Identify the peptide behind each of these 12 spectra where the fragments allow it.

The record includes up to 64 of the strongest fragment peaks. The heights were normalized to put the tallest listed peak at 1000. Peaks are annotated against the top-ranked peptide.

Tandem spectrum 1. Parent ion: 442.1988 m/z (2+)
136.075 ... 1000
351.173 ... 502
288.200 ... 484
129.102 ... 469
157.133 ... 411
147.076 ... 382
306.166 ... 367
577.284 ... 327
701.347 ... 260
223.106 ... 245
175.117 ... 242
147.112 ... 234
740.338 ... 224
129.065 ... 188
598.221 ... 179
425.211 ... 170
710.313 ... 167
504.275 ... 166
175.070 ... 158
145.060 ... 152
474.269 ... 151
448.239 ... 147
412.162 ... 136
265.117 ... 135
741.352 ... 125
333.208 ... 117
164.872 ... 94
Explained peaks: nothing assigned
Proposed peptides: none found

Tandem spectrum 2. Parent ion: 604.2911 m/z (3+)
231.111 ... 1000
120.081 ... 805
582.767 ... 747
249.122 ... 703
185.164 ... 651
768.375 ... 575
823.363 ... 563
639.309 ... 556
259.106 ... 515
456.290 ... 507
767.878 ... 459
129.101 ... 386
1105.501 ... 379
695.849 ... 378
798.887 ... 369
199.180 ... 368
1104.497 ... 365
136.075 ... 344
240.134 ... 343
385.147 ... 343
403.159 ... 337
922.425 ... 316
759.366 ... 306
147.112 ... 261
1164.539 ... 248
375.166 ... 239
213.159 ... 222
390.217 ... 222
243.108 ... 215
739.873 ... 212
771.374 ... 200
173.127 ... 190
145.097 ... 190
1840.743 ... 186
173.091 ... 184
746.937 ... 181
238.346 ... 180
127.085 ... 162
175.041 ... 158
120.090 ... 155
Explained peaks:
y1: 147.11
y6: 823.36
y7: 922.43
y9: 1164.54
y9²⁺: 582.77
y10²⁺: 639.31
y11²⁺: 695.85
y13²⁺: 767.88
b13²⁺: 759.37
y1-H2O: 129.10
b2-H2O: 259.11
b4-H2O: 403.16
a2: 249.12
NQ internal: 243.11
imm F: 120.08
y13²⁺ isotope: 768.38
Proposed peptides:
1. EFGSLINQVEDERM[+15.9949]K (confidence 99%)
Protein: Rho GTPase-activating protein 26 (CELE_T04C9.1, H2KZV6); Order not fixed by the main ion series: E1-F2, G3-S4, N7-Q8, E10-R13

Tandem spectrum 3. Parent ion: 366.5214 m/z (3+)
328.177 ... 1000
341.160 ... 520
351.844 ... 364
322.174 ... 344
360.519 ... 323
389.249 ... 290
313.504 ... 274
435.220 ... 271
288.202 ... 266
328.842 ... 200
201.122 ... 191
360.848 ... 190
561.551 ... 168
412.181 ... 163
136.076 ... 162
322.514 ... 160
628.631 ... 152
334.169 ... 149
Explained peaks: nothing assigned
Proposed peptides: none found

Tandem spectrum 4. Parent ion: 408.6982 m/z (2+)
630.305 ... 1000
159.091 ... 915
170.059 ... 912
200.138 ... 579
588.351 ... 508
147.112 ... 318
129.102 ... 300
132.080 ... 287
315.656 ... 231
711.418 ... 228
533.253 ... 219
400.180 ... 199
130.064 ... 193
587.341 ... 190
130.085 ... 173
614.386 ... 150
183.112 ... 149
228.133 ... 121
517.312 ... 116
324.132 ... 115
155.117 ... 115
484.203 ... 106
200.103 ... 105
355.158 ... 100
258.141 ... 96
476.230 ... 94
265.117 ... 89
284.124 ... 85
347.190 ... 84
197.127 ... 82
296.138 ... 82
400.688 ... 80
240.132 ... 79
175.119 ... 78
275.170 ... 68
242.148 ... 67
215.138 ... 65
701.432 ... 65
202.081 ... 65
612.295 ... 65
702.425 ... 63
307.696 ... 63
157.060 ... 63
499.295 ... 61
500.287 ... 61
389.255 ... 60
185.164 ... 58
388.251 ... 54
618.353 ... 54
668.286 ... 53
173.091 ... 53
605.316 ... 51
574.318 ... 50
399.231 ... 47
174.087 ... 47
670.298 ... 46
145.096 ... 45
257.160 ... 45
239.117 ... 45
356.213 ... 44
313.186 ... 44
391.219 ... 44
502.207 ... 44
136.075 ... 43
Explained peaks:
y1: 147.11
y3: 347.19
y4: 476.23
y5: 533.25
y6: 630.31
y6²⁺: 315.66
y1-H2O: 129.10
y1-NH3: 130.09
y2-H2O: 258.14
y6-H2O: 612.30
prec-NH3²⁺: 400.18
PGE internal: 284.12
PGEA internal: 355.16
PGEAE internal: 484.20
imm W: 159.09
Proposed peptides:
1. WPGEAEK (confidence 90%)
Protein: Serine/threonine-protein phosphatase 6 regulatory subunit (saps-1, B2D6K9); Order not fixed by the main ion series: A5-E6

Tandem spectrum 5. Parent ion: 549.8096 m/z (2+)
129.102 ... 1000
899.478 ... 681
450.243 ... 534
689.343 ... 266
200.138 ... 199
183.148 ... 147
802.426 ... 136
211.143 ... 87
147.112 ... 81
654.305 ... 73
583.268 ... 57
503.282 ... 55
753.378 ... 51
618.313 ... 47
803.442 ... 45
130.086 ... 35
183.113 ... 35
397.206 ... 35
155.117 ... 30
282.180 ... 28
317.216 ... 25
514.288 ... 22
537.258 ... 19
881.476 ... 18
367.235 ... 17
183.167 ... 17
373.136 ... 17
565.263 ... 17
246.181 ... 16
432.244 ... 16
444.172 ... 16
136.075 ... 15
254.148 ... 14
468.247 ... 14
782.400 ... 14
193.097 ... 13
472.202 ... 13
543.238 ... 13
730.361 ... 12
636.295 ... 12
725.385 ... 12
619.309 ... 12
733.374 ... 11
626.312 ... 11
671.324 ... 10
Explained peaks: nothing assigned
Proposed peptides: not identified

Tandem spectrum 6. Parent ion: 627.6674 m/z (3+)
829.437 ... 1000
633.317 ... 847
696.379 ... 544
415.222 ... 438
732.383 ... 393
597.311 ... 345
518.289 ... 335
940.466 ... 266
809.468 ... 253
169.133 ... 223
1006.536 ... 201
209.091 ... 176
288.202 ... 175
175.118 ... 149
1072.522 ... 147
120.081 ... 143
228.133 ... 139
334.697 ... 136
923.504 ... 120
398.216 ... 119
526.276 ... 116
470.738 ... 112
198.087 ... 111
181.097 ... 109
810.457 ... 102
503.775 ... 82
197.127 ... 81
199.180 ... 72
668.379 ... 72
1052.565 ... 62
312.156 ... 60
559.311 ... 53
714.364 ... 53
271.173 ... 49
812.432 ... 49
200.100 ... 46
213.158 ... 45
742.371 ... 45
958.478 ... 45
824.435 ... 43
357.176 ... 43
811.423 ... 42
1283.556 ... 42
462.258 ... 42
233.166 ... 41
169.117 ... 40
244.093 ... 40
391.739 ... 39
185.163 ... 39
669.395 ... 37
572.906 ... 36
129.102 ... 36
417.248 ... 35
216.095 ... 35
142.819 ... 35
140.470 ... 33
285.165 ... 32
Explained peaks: nothing assigned
Proposed peptides: no confident match

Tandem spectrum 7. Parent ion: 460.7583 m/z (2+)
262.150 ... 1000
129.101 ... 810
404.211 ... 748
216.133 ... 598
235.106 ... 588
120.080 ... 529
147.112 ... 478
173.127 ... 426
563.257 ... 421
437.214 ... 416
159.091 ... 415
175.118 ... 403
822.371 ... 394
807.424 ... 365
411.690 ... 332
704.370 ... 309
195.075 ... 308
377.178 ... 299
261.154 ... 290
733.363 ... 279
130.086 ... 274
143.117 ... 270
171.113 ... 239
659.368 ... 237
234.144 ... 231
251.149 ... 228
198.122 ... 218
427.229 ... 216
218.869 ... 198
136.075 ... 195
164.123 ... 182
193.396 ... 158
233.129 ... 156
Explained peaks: nothing assigned
Proposed peptides: none found

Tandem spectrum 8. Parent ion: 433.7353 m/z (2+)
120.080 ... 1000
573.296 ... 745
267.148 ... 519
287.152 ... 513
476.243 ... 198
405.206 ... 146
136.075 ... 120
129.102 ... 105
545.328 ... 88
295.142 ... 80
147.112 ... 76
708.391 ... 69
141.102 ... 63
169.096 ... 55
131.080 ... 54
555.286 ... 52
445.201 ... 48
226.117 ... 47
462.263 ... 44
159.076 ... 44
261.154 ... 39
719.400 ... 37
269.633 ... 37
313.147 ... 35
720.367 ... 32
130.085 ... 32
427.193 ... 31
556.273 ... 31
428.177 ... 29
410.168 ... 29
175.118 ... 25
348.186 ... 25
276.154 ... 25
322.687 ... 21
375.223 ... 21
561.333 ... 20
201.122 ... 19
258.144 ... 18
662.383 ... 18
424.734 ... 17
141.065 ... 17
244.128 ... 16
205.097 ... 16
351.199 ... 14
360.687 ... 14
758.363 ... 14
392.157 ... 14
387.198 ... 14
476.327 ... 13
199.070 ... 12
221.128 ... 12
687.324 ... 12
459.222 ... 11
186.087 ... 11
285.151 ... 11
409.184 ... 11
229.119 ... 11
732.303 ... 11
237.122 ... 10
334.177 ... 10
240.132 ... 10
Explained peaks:
y1: 147.11
y2: 276.15
y3: 375.22
y5: 545.33
y6: 708.39
b2: 159.08
y1-H2O: 129.10
y1-NH3: 130.09
y2-H2O: 258.14
b2-H2O: 141.07
b6-H2O: 573.30
a2: 131.08
YGL internal: 334.18
imm Y: 136.08
Proposed peptides:
1. GTYGLVEK (confidence 75%)

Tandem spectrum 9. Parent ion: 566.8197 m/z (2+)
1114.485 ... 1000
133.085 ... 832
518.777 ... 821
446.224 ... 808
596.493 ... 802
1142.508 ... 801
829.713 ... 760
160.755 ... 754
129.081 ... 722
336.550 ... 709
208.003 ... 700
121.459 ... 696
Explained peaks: nothing assigned
Proposed peptides: not identified

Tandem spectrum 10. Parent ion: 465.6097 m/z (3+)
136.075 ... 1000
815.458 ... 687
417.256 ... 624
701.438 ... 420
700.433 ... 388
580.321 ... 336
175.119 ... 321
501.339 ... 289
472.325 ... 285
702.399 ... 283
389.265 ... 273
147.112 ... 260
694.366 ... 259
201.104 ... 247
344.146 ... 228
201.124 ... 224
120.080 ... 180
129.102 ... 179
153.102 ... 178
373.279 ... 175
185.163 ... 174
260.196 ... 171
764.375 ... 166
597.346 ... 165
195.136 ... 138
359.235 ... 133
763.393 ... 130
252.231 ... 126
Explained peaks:
y1: 147.11
y2: 260.20
y3: 373.28
y4: 501.34
b3: 417.26
b4: 580.32
b5: 694.37
y1-H2O: 129.10
b6-H2O: 763.39
b6-NH3: 764.38
a3: 389.27
SL internal: 201.12
imm F: 120.08
imm Y: 136.08
Proposed peptides:
1. RFIYNSLQILK (confidence 98%)
Protein: UDP-Glucose Glycoprotein glucosylTransferase (uggt-1, Q9GPA0); Order not fixed by the main ion series: R1-I3, S6-L7

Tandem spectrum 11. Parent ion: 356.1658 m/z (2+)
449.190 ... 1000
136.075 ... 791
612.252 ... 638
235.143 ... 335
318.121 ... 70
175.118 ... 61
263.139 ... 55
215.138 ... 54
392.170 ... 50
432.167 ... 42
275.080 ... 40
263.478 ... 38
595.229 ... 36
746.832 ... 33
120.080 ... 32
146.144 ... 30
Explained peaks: nothing assigned
Proposed peptides: no reliable match

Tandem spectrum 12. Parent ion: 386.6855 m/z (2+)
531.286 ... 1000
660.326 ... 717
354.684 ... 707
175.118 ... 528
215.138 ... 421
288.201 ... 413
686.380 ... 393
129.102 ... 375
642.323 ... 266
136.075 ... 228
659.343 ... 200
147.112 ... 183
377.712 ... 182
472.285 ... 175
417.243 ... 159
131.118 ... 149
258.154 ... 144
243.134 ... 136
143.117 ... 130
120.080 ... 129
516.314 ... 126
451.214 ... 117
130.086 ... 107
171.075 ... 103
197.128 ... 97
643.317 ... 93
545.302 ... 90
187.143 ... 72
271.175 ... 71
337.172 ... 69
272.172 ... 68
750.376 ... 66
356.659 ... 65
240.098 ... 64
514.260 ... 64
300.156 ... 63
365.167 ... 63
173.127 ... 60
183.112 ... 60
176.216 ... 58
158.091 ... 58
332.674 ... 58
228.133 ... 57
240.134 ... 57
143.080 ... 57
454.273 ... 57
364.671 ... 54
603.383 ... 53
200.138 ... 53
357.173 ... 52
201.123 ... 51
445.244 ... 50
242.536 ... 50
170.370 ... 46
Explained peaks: nothing assigned
Proposed peptides: unknown

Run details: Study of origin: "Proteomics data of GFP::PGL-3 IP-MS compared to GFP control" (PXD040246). Derived from Caenorhabditis elegans. The sample was digested using trypsin. Run on Orbitrap Exploris 480, fragmented with HCD.